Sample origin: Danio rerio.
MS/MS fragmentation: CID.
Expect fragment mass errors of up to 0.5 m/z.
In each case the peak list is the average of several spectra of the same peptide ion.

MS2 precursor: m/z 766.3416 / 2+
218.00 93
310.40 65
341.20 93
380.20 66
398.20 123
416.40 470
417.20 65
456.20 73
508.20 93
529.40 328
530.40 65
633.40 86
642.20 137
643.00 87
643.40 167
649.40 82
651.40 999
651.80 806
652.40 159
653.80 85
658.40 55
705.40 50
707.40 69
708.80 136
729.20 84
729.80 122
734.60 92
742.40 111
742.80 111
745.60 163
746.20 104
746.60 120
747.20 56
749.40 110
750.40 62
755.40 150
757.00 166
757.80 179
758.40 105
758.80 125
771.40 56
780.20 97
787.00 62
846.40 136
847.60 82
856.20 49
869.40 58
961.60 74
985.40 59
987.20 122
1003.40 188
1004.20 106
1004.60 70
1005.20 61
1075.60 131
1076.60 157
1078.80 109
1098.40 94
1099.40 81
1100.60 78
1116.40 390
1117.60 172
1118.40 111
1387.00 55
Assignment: DDPENDTSELPTAK (99%)
Modifications: none; Formula: C62H98N16O29; Intensity explained: 44%; Order not shown by the fragments: P3-E4, S8-E9, P11-T12, A13-K14
Peaks accounted for: y2 at 218.00; b3-H2O at 310.40; y4-H2O at 398.20; y4 at 416.40; y4 isotope at 417.20; y5 at 529.40; y5 isotope at 530.40; y12++ at 651.40; y13++ at 708.80; y7 at 745.60; y8 at 846.40; y8 isotope at 847.60; b8-H2O at 856.20; y9 at 961.60; b9-H2O at 985.40; b9 at 1003.40; y10 at 1075.60; b10-H2O at 1098.40; b10-H2O isotope at 1099.40; b10 at 1116.40; b10 isotope at 1117.60